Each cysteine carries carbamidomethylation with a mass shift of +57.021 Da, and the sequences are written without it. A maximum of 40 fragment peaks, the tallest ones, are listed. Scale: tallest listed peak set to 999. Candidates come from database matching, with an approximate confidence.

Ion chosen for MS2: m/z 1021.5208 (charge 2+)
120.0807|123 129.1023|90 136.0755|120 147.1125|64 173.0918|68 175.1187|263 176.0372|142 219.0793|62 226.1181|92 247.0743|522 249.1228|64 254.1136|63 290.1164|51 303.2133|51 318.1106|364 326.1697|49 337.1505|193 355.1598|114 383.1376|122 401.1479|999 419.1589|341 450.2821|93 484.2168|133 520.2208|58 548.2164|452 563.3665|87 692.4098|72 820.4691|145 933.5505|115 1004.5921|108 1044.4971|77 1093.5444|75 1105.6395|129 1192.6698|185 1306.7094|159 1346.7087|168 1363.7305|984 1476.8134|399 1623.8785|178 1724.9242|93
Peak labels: 175.1187 is y1 +R, 303.2133 is y2 +K, 450.2821 is y3 +F, 563.3665 is y4 +L, 692.4098 is y5 +E, 820.4691 is y6 +Q, 933.5505 is y7 +I, 1004.5921 is y8 +A, 1105.6395 is y9 +T, 1192.6698 is y10 +S, 1306.7094 is y11 +N, 1363.7305 is y12 +G, 1476.8134 is y13 +I, 1623.8785 is y14 +F, 1724.9242 is y15 +T, 176.0372 is b1 +(+27.99)-M(+15.99), 247.0743 is b2 +A, 318.1106 is b3 +A, 419.1589 is b4 +T, 1346.7087 is y12-NH3, 254.1136 is b3-CH4SO, 355.1598 is b4-CH4SO, 401.1479 is b4-H2O, 548.2164 is b5-H2O, 219.0793 is a2, 290.1164 is a3, 173.0918 is internal AT, 249.1228 is internal TF, 120.0807 is imm. F
Sequence: (+27.99)-M(+15.99)AATFIGNSTAIQELFKR
Conf.: probable, 90%
PTMs: formylation on the N-terminus and oxidation on M1 | Molecular formula: C90H144N24O28S | Monoisotopic mass: 2041.0303 Da | Explained intensity: 86% | Bond coverage: 17 of 17 | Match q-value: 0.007 | Neutral mass: 2041.027 Da

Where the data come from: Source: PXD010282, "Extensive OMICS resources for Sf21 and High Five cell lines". The study covers Spodoptera frugiperda and Trichoplusia ni. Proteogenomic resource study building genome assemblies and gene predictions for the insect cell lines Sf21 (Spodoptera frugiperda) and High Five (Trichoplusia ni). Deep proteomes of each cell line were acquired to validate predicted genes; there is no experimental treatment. Conditions of this sample: strain: Sf21; material: cells; extract: tryptic peptides, high pH reversed-phase prefractionated; method: MaxQuant Andromeda peak list, HCD FTMS. The protease here was trypsin. Charge deconvolution was applied to those fragments whose charge was readable.